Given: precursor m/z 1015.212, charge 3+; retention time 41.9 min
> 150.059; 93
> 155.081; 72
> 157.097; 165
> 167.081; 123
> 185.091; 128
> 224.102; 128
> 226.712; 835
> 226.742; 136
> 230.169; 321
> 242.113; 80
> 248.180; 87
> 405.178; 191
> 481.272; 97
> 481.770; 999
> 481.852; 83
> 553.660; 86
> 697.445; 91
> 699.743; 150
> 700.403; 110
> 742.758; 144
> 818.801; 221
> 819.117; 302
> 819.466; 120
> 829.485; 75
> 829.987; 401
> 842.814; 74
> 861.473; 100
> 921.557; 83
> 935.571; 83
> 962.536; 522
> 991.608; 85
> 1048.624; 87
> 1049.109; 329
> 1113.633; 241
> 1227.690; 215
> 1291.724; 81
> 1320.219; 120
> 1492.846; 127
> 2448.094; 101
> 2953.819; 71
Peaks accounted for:
  150.059 y1
  155.081 internal-GP
  157.097 internal-PS-28
  167.081 internal-PS-18
  185.091 internal-PS
  224.102 internal-GPS-18
  230.169 tag ion
  242.113 internal-GPS
  405.178 y4
  481.770 b4^2+
  697.445 internal-PELK(tmt)
  829.987 b8^2+
  962.536 b4
  991.608 b11^2+
  1049.109 b12^2+
  1113.633 b13^2+
  1227.690 b15^2+
  1291.724 b17^2+
  1320.219 b18^2+
Hits:
1) (tmt)-MK(tmt)EDPELK(tmt)PILDEIDAGGPSAM 90%
PTMs: a TMT 6/10/11-plex tag on the N-terminus, a TMT 6/10/11-plex tag on K2 and a TMT 6/10/11-plex tag on K8
Molecular formula: C125[13C]12H226N27[15N]3O42S2
Theoretical neutral mass: 3042.6226 Da
Intensity explained: 58%
Cleavages seen: 9 of 21
Measured neutral mass: 3042.614 Da
Peptide ends: one end was not made by the enzyme
Residues whose order the peaks leave open: M1-D4, P5-K8, P9-L11, I14-D15, A16-G17, P19-A21

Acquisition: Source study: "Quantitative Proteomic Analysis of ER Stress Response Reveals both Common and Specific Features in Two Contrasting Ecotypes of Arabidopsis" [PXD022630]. The origin of the sample is Arabidopsis thaliana. Sample conditions: material: whole seedlings. Digestion of the proteins employed trypsin. Fragment spectra were generated by HCD and measured on Q Exactive.